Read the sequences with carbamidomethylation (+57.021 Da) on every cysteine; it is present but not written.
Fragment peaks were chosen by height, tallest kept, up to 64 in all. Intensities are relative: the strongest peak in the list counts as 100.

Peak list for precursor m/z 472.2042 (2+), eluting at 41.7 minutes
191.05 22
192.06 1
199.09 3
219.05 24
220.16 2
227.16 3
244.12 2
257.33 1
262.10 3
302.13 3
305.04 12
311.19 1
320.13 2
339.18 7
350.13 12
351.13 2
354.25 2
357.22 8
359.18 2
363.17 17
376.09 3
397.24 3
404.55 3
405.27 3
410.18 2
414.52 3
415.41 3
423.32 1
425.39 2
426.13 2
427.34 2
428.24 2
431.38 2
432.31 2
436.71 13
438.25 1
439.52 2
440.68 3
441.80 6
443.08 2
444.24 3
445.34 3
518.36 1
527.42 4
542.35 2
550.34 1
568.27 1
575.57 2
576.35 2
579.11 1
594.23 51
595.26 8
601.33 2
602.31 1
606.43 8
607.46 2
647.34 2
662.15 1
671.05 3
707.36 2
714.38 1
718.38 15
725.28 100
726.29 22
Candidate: AFMMSNDK
Assignment confidence: very high, 99%
Precursor mass error: -0.1 ppm; Matched intensity: 66%; Bond coverage: 5 of 7; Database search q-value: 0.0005; Species: Mesomycoplasma hyopneumoniae; Neutral mass: 942.394 Da; Residues the ladder does not order: M4-S5, D7-K8
Interpreted peaks: 262.10 is y2, 376.09 is y3, 594.23 is y5, 725.28 is y6, 363.17 is y6(2+), 436.71 is y7(2+), 219.05 is b2, 350.13 is b3, 244.12 is y2-H2O, 359.18 is y3-NH3, 576.35 is y5-H2O, 191.05 is a2, 351.13 is b3+i, 595.26 is y5+i, 726.29 is y6+i

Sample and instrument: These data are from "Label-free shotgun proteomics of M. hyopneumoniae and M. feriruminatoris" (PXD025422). Organisms in this study: Mesomycoplasma hyopneumoniae 232 and Mycoplasma feriruminatoris. Sample conditions: strain: 232; material: cells; medium: Hayflick medium without glucose with 0.5% sodium pyruvate; time: 48 h growth. Protein cleavage by trypsin. MS2 spectra: CID, acquired on LTQ Orbitrap Velos. Fragment masses are of low resolution, good to about 0.5 m/z.